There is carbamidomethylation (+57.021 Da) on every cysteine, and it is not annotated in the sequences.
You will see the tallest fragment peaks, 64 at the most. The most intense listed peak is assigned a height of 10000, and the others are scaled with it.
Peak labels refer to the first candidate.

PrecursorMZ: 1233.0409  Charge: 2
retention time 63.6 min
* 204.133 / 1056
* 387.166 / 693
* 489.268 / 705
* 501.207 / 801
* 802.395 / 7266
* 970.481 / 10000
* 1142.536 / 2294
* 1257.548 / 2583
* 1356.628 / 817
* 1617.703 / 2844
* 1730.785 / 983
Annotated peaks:
204.133 y2
489.268 y5
802.395 y8
970.481 y10
1142.536 y12
1257.548 y13
1356.628 y14
1617.703 y16
1730.785 y17
387.166 b4-H2O
501.207 b5-H2O
Candidate peptides:
  EAGFNSEITCVDGDPAPTDADVGK (0.90)
Elemental formula: C102H157N27O42S
Calculated mass: 2464.0700 Da
Mass error: -1.1 ppm
Matched intensity: 100%
Bond coverage: 9 of 23
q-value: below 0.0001
Precursor neutral mass: 2464.067 Da
Residues whose order the peaks leave open: E1-E7, T9-C10, G13-D14, P15-A16, P17-D19, A20-V22, G23-K24

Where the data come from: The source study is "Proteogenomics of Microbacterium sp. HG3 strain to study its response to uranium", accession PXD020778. The sample was prepared from Microbacterium sp. Proteins were separated by SDS-PAGE, gel bands were excised and digested with trypsin, and peptides were analysed by nanoLC-MS/MS with a 180-min gradient on a Q Exactive HF. Recorded for this sample: strain: HG3. The digestion used trypsin. Spectra from Q Exactive HF.